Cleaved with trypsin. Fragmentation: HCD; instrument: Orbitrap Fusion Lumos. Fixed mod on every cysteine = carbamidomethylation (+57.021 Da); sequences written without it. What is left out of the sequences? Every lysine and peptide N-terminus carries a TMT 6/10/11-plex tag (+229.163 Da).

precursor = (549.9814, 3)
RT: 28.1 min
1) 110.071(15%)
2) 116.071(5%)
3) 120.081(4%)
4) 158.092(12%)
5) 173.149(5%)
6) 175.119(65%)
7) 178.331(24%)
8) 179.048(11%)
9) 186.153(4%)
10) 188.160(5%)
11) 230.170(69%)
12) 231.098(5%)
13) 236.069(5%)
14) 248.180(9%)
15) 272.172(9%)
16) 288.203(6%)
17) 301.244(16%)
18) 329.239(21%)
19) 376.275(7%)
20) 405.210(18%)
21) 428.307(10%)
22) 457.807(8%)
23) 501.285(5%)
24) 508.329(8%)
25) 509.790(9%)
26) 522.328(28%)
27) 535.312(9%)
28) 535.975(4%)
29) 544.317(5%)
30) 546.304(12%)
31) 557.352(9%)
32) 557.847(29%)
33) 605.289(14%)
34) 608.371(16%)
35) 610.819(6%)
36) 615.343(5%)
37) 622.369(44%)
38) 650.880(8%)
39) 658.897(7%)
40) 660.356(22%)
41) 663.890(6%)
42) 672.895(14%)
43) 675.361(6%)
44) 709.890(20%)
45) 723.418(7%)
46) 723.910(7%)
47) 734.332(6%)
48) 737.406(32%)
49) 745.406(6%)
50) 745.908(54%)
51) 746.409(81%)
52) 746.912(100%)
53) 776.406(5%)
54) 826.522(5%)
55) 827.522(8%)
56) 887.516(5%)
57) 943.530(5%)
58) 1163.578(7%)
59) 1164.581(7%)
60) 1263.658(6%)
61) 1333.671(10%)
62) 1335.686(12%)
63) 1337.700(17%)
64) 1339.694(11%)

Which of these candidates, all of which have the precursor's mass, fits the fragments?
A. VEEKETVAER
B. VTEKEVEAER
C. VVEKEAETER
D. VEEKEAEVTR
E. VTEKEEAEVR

C, i.e. VVEKEAETER. b and y ions matched to peaks: 5 for A, 5 for B, 14 for C, 4 for D and 4 for E.

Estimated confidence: 0.99
Matched peaks:
- y1-NH3, 158.092
- y1, 175.119
- cleaved tag, 230.170
- a1, 301.244
- b1, 329.239
- y3, 405.210
- b2, 428.307
- b4^2, 457.807
- b5^2, 522.328
- b3, 557.352
- b6^2, 557.847
- y5, 605.289
- y8^2, 610.819
- b7^2, 622.369
- y9^2, 660.356
- b8-H2O^2, 663.890
- b8^2, 672.895
- y6, 734.332